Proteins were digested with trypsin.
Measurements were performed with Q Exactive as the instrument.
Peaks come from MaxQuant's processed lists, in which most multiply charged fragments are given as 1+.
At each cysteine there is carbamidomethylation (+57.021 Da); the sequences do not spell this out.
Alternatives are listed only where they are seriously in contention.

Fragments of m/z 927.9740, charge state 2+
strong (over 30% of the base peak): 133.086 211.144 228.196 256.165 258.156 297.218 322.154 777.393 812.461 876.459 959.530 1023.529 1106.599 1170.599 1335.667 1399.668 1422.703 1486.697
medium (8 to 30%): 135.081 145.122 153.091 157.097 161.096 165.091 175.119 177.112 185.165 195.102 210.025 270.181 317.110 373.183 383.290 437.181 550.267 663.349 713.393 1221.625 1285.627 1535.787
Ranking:
  VGVLSNDFFVNLLDM(+15.99)R: secure, 99%
Formula: C83H131N21O25S; Precursor error: -0.6 ppm; Cleavages seen: 14 of 15; Neutral mass: 1853.933 Da; Order not fixed by the main ion series: V1-G2
Fragment annotation:
b2+	157.097
y1+	175.119
b3+	256.165
y2-CH4SO+	258.156
internal GVL	270.181
internal SND	317.110
y2+	322.154
y3-CH4SO+	373.183
y3+	437.181
y4+	550.267
y5+	663.349
y6-CH4SO+	713.393
y6+	777.393
y7-CH4SO+	812.461
y7+	876.459
y8-CH4SO+	959.530
y8+	1023.529
y9-CH4SO+	1106.599
y9+	1170.599
y10-CH4SO+	1221.625
y10+	1285.627
y11-CH4SO+	1335.667
y11+	1399.668
y12-CH4SO+	1422.703
y12+	1486.697
y13-CH4SO+	1535.787